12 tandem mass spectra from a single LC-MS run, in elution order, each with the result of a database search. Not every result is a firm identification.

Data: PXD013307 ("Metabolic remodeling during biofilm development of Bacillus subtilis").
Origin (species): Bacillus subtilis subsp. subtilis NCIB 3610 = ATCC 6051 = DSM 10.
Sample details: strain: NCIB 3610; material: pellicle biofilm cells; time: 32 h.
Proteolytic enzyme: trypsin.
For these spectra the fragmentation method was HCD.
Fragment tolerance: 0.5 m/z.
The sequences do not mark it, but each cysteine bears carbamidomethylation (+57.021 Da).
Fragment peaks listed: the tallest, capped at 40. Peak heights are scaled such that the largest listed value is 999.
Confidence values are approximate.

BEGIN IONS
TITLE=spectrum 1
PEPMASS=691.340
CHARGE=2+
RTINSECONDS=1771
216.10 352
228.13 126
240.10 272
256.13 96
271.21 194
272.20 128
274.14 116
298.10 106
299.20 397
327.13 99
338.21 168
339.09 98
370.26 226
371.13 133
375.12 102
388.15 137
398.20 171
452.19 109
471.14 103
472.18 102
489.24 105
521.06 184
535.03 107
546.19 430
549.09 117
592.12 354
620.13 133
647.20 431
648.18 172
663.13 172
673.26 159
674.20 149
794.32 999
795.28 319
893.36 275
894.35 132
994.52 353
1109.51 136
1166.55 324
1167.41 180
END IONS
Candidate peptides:
1) NTGDTVFTGTVNR | confident, 99%
Assigned peaks:
216.10,b2
256.13,b3-NH3
271.21,y2-H2O
388.15,b4 or y3
398.20,y7++
471.14,b5-H2O
489.24,y4 or b5
546.19,y5
647.20,y6
648.18,y6 iso1
794.32,y7
795.28,y7 iso1
893.36,b9 or y8
994.52,y9
1109.51,y10
1166.55,y11
1167.41,y11 iso1

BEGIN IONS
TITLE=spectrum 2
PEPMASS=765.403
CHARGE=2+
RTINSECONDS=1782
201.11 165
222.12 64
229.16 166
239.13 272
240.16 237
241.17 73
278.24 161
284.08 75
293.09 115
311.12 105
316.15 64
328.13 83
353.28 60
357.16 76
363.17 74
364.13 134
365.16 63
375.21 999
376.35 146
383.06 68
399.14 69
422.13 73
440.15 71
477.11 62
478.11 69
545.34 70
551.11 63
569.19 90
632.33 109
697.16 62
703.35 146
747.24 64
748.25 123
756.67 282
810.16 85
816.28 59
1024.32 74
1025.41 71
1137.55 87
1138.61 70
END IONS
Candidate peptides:
1) QKAEEQIASGIPMK | confident, 99%
Assigned peaks:
229.16,a2
239.13,b2-H2O
278.24,y2
311.12,b3-NH3
328.13,b3
357.16,y3-H2O
375.21,y3
376.35,y3 iso1
440.15,b4-NH3
545.34,y5
569.19,b5-NH3
632.33,y6
697.16,b6-NH3
703.35,y7
756.67,p-H2O++
1137.55,b11-H2O

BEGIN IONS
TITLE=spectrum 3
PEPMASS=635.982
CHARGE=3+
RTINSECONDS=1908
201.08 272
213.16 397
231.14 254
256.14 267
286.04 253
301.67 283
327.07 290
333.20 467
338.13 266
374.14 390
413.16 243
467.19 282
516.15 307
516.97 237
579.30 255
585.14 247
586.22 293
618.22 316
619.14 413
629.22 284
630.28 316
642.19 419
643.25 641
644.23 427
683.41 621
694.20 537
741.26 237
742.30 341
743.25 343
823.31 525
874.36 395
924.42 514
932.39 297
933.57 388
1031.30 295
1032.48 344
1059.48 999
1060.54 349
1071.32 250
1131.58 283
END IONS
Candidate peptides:
1) NTDGQFIVVSSEGPKGDR | tentative, 60%
Assigned peaks:
467.19,y9++
516.15,b5 or y10++
629.22,y6
741.26,y7-NH3
932.39,y9
1031.30,y10

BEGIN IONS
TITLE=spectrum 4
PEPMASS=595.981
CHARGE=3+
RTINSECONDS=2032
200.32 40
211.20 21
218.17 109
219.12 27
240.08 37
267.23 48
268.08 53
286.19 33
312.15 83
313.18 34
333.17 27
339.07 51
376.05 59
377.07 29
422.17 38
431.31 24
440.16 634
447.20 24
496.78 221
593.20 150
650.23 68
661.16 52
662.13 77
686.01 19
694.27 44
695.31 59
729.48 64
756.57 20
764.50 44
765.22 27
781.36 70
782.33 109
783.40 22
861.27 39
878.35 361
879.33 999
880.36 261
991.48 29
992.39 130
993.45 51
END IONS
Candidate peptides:
1) GTVASLGEHNAVGVVYGR | fairly confident, 90%
Assigned peaks:
240.08,b3-H2O
312.15,b4-NH3
593.20,y5
650.23,y6
729.48,y14++

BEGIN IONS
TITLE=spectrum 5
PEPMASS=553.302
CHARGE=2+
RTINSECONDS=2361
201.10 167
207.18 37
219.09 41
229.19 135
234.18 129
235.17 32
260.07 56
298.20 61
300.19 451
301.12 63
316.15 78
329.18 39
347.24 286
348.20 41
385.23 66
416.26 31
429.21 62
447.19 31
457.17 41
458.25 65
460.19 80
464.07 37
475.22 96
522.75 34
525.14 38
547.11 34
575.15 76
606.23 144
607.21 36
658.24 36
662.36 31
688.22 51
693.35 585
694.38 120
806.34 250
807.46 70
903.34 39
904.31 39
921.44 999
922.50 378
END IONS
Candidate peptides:
1) AIDISMQLSK | confident, 99%
Assigned peaks:
234.18,y2
300.19,b3
329.18,y3-H2O
347.24,y3
385.23,a4
457.17,y4-H2O
458.25,y4-NH3
475.22,y4
606.23,y5
607.21,y5 iso1
693.35,y6
694.38,y6 iso1
806.34,y7
807.46,y7 iso1
921.44,y8
922.50,y8 iso1

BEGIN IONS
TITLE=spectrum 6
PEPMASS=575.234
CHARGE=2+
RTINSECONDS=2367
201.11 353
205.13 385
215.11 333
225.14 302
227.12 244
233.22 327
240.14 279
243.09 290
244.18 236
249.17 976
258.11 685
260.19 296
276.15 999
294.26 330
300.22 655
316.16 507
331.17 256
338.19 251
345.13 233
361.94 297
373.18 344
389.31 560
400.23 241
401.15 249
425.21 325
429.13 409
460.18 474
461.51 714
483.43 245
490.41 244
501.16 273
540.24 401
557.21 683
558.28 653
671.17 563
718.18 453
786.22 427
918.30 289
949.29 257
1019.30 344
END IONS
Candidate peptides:
1) EAYDMDMFK | confident, 99%
Assigned peaks:
201.11,b2
276.15,y2-H2O
294.26,y2
425.21,y3
540.24,y4
671.17,y5
786.22,y6
949.29,y7

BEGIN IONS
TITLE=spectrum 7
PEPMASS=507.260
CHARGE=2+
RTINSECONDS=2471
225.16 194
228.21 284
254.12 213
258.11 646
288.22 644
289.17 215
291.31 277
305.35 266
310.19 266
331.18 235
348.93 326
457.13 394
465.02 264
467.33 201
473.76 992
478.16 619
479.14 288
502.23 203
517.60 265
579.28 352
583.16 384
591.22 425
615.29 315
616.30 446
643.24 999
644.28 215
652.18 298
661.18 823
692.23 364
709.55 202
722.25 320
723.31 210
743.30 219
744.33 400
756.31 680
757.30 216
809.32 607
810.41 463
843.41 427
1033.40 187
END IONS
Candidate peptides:
1) SGLLWM[Oxidation]YK | fairly confident, 90%
Assigned peaks:
258.11,b3
310.19,y2
457.13,y3
643.24,y4
644.28,y4 iso1
756.31,y5
757.30,y5 iso1

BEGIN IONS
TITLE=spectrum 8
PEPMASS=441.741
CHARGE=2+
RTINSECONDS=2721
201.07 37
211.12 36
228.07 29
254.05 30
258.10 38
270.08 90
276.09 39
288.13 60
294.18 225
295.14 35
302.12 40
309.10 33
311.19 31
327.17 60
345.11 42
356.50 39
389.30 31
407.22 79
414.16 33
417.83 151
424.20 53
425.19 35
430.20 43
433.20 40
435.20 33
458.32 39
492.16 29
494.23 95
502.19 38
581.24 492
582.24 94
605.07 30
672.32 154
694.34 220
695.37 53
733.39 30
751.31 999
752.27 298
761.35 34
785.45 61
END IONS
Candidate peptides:
1) MGISSLFK | confident, 99%
Assigned peaks:
276.09,y2-H2O
294.18,y2
302.12,b3
407.22,y3
494.23,y4
581.24,y5
582.24,y5 iso1
694.34,y6
695.37,y6 iso1
733.39,y7-H2O
751.31,y7
752.27,y7 iso1

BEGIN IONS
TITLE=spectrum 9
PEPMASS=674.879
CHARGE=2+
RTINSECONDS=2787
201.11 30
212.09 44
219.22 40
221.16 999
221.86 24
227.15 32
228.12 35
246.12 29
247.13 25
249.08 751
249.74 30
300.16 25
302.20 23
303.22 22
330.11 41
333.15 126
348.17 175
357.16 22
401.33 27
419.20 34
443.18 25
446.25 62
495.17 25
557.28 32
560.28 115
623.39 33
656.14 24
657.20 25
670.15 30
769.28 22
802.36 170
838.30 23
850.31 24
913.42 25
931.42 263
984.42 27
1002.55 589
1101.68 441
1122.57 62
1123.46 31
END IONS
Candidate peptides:
1) LIGDTLLQAYGGK | tentative, 60%
Assigned peaks:
227.15,b2
495.17,y5
623.39,y6
1122.57,y11
1123.46,y11 iso1

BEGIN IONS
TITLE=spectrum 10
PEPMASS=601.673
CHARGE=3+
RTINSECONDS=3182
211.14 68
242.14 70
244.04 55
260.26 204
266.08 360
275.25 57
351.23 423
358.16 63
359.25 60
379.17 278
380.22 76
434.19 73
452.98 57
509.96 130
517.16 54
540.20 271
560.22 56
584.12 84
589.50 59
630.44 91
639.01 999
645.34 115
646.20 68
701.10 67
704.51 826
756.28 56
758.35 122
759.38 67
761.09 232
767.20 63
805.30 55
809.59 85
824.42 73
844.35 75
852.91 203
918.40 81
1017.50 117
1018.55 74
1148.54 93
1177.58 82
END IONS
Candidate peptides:
1) VGNDQLGTFILQELKK | fairly confident, 90%
Assigned peaks:
275.25,y2
358.16,a4
509.96,y8++
517.16,y4
560.22,y9++
645.34,y5
758.35,y6
759.38,y6 iso1
824.42,y14++
852.91,y15++

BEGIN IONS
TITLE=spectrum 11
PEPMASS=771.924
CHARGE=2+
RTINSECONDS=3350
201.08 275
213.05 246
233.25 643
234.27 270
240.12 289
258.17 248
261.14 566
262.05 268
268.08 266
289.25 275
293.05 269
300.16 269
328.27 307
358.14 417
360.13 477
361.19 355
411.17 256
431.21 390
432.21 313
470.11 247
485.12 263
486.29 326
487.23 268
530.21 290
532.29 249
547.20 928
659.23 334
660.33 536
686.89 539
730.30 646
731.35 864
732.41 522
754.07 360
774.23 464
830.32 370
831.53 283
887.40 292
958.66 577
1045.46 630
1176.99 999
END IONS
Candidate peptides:
1) GLPVMSAINLPAMTK | confident, 99%
Assigned peaks:
240.12,a3
268.08,b3
470.11,a5
530.21,y5-NH3
547.20,y5
660.33,y6
686.89,y13++
774.23,y7
887.40,y8
958.66,y9
1045.46,y10

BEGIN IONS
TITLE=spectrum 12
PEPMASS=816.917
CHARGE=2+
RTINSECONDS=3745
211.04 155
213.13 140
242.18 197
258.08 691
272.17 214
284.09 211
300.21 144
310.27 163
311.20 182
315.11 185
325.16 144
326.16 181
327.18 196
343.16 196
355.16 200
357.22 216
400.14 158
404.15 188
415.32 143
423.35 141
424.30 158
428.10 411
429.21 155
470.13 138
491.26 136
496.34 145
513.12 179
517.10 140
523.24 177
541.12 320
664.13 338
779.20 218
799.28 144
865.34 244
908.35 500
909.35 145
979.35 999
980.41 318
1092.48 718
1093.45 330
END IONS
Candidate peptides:
1) ADAIGLLAEDFLNDR | confident, 99%
Assigned peaks:
258.08,b3
343.16,a4
400.14,a5
404.15,y3
428.10,b5
429.21,b5 iso1
513.12,a6
517.10,y4
523.24,b6-H2O
541.12,b6
664.13,y5
779.20,y6
908.35,y7
909.35,y7 iso1
979.35,y8
980.41,y8 iso1
1092.48,y9
1093.45,y9 iso1